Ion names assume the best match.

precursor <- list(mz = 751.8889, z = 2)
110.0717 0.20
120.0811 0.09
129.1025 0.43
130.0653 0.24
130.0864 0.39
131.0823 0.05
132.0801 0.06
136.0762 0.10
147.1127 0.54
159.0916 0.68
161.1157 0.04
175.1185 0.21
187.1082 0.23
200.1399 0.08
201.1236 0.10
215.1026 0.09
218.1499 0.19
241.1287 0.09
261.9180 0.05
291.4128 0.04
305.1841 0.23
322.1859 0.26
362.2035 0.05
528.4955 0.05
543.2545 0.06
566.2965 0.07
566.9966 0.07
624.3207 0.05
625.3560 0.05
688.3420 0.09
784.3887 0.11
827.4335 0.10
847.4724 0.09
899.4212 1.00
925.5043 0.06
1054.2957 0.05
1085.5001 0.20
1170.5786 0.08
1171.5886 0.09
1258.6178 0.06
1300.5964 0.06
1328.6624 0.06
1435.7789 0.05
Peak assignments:
129.10 y1-H2O+
130.09 y1-NH3+
147.11 y1+
159.09 Imm-W
187.11 a2+
200.14 y2-H2O+
201.12 y2-NH3+
215.10 b2+
218.15 y2+
305.18 y3+
543.25 b10++
784.39 b8+
899.42 b9+
1085.50 b10+
Call: DVTRPSGADWLSAK
Certainty: 0.99
Elemental formula: C65H103N19O22
Calculated monoisotopic mass: 1501.7525 Da
Precursor error: +7.1 ppm
Intensity explained: 63%
Protein match: AAA+ ATPase domain-containing protein (CHLRE_02g107050v5, A0A2K3E2P7)
Protein's organism: Chlamydomonas reinhardtii
Residues whose order the peaks leave open: D1-V2, T3-A8

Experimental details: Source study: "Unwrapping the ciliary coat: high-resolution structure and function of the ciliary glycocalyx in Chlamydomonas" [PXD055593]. The sample was taken from Chlamydomonas reinhardtii. The study characterises the ciliary glycocalyx of Chlamydomonas reinhardtii, whose main component is the mucin-like glycoprotein FMG1B, using cryo-EM, cryo-ET and proteomics, and compares wild type with fmg1b and fmg1a-fmg1b mutants. The runs deposited here are in-source CID LC-MS/MS analyses of isolated cilia from the wild-type strain, used to identify N-glycosites of FMG1B. Sample details: strain: M32; genotype: wild type; material: isolated cilia. Digestion of the proteins employed trypsin. Mass spectrometer Q Exactive HF, fragmentation HCD.